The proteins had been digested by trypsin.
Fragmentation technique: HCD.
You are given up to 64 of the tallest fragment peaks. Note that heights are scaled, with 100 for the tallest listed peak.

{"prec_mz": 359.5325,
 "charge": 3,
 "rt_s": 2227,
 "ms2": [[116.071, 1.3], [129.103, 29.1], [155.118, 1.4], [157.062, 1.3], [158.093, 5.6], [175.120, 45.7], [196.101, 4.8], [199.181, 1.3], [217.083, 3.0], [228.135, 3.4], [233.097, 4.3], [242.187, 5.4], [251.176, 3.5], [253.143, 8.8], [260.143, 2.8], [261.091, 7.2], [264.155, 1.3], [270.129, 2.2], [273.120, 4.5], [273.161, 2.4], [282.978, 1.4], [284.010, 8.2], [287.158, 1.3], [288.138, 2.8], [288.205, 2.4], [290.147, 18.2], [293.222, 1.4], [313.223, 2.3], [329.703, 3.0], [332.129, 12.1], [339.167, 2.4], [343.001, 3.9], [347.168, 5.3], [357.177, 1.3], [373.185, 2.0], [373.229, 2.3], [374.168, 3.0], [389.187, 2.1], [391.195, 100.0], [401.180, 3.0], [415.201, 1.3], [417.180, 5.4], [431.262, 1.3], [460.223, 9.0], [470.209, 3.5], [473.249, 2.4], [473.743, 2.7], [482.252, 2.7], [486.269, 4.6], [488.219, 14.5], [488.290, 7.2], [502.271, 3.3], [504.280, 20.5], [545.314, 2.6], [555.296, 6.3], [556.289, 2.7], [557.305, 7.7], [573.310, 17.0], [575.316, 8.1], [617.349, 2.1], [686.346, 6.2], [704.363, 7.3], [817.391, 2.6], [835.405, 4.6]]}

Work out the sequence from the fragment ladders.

With a charge of 3+, the precursor at m/z 359.5325 amounts to 1075.576 Da as a neutral molecule.

From a start of water plus a proton (19.018), the y ions read from the C-terminal end:
y1 175.120: +156.102 = R
y2 290.147: +115.027 = D
y3 391.195: +101.048 = T
y4 504.280: +113.085 = L/I
y5 575.316: +71.036 = A
y6 704.363: +129.047 = E
y7 835.405: +131.042 = M
What remains between the final y ion and the whole peptide (MH+)? 241.18 = tentatively K + L/I, order unknown

The b-ion series, read from the N-terminus, with a start of 1.007 (one proton):
b2 242.187: +241.180 = tentatively K + L/I, order unknown
b3 373.229: +131.042 = M
b4 502.271: +129.042 = E
b5 573.310: +71.039 = A

Putting the steps together: [241.180 Da]MEALTDR. This is not a full sequence. I and L are not distinguished.

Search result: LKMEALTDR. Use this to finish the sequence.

241.180 Da is LK, whose residues add up to 241.179.
The whole peptide comes to 1075.570 Da, against 1075.576 measured.

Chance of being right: 99%
Matched peaks:
y(1)-NH3 158.093
y(1) 175.120
y(3)²⁺ 196.101
internal-TD 217.083
internal-ME-CO 233.097
b(2) 242.187
internal-KM 260.143
internal-ME 261.091
y(2)-NH3 273.120
b(5)²⁺ 287.158
y(2) 290.147
internal-MEA 332.129
y(3)-H2O 373.185
b(3) 373.229
y(3)-NH3 374.168
internal-KME 389.187
y(3) 391.195
internal-KMEA 460.223
y(8)-H2O²⁺ 473.249
y(8)-NH3²⁺ 473.743
y(8)²⁺ 482.252
y(4)-H2O 486.269
b(4) 502.271
y(4) 504.280
a(5) 545.314
b(5)-H2O 555.296
y(5)-H2O 557.305
b(5) 573.310
y(5) 575.316
y(6)-H2O 686.346
y(6) 704.363
y(7)-H2O 817.391
y(7) 835.405